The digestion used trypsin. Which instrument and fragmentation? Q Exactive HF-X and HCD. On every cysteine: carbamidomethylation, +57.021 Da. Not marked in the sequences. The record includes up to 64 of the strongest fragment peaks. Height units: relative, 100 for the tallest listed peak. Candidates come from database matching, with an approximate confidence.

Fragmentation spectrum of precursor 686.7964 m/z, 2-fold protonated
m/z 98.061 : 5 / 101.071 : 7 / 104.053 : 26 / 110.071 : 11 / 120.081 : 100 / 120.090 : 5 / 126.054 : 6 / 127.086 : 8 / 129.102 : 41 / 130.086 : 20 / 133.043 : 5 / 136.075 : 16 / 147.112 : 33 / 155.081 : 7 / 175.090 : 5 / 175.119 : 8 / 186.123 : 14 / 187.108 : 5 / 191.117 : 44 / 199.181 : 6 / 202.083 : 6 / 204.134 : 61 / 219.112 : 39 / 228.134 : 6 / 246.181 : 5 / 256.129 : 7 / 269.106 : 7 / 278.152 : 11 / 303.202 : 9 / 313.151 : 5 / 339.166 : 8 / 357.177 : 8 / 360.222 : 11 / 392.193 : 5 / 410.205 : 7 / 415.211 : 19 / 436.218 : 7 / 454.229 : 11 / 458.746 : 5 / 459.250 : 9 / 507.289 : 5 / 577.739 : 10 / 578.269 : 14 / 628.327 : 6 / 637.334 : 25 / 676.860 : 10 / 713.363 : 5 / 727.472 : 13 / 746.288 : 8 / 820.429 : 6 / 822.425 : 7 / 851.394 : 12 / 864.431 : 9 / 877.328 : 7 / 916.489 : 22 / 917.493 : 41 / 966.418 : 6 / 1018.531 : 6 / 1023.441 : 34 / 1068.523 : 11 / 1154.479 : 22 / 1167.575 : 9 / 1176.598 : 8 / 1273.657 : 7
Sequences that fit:
- FAMGDCLYHMK (prob. 99%)
Formula: C60H89N15O16S3; Theoretical neutral mass: 1371.5774 Da; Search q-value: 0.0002; Stretches of unproven order: F1-A2, C6-L7
Peak annotations:
m/z 98.061 : 5 unassigned / 101.071 : 7 unassigned / 104.053 : 26 imm. M / 110.071 : 11 imm. H / 120.081 : 100 imm. F / 120.090 : 5 unassigned / 126.054 : 6 unassigned / 127.086 : 8 unassigned / 129.102 : 41 y1-H2O / 130.086 : 20 y1-NH3 / 133.043 : 5 imm. C(cam) / 136.075 : 16 imm. Y / 147.112 : 33 y1 / 155.081 : 7 unassigned / 175.090 : 5 unassigned / 175.119 : 8 unassigned / 186.123 : 14 unassigned / 187.108 : 5 unassigned / 191.117 : 44 a2 / 199.181 : 6 unassigned / 202.083 : 6 unassigned / 204.134 : 61 unassigned / 219.112 : 39 b2 / 228.134 : 6 unassigned / 246.181 : 5 unassigned / 256.129 : 7 unassigned / 269.106 : 7 int. HM / 278.152 : 11 y2 / 303.202 : 9 unassigned / 313.151 : 5 unassigned / 339.166 : 8 unassigned / 357.177 : 8 unassigned / 360.222 : 11 unassigned / 392.193 : 5 unassigned / 410.205 : 7 unassigned / 415.211 : 19 y3 / 436.218 : 7 unassigned / 454.229 : 11 unassigned / 458.746 : 5 unassigned / 459.250 : 9 unassigned / 507.289 : 5 unassigned / 577.739 : 10 y9++ / 578.269 : 14 y4 / 628.327 : 6 unassigned / 637.334 : 25 unassigned / 676.860 : 10 unassigned / 713.363 : 5 unassigned / 727.472 : 13 unassigned / 746.288 : 8 unassigned / 820.429 : 6 unassigned / 822.425 : 7 unassigned / 851.394 : 12 y6 / 864.431 : 9 unassigned / 877.328 : 7 unassigned / 916.489 : 22 unassigned / 917.493 : 41 unassigned / 966.418 : 6 y7 / 1018.531 : 6 unassigned / 1023.441 : 34 y8 / 1068.523 : 11 unassigned / 1154.479 : 22 y9 / 1167.575 : 9 unassigned / 1176.598 : 8 unassigned / 1273.657 : 7 unassigned